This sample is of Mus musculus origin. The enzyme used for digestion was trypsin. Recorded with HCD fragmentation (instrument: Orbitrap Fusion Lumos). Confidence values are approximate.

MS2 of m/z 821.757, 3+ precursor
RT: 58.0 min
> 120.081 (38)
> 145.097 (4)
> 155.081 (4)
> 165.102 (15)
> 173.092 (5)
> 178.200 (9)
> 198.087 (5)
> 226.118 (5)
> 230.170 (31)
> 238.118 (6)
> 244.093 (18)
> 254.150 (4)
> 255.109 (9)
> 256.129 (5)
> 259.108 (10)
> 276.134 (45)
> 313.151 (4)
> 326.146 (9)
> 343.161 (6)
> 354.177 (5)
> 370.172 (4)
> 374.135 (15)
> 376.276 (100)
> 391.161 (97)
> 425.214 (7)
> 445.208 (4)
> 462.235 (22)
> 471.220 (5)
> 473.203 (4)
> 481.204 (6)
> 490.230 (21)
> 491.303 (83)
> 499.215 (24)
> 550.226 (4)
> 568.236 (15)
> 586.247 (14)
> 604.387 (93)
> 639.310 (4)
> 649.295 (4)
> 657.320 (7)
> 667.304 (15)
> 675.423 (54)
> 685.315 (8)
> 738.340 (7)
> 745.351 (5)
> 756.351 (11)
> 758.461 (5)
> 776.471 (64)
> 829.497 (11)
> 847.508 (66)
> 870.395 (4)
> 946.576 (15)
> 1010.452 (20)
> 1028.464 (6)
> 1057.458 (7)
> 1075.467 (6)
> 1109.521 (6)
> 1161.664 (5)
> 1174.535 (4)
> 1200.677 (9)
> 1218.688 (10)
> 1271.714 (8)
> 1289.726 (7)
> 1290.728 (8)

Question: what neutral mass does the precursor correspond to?
The value is 2462.249 Da, the product of (m/z − 1.00728) and 3.

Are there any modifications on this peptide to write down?
Yep: a TMT 6/10/11-plex tag on K24.

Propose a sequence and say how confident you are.
FQDVPSAGGESVAGGGTVATALDK[TMT6plex] (confident, 99%)

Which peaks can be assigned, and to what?
120.081,Imm-F
145.097,internal-AT-CO
155.081,internal-AT-H2O
173.092,internal-AT
230.170,intact tag
238.118,internal-PSA-H2O
244.093,internal-QD
256.129,internal-PSA
259.108,b2-NH3
276.134,b2
313.151,internal-PSAG
343.161,internal-QDV
370.172,internal-PSAGG
374.135,b3-NH3
376.276,y1
391.161,b3
462.235,a4
473.203,b4-NH3
490.230,b4
491.303,y2
499.215,internal-PSAGGE
604.387,y3
675.423,y4
745.351,b7
758.461,y5-H2O
776.471,y5
829.497,y6-H2O
847.508,y6
946.576,y7
1057.458,b11-H2O
1075.467,b11
1161.664,y10
1174.535,b12
1200.677,y11-H2O
1218.688,y11
1271.714,y12-H2O
1289.726,y12
1290.728,y12 M+1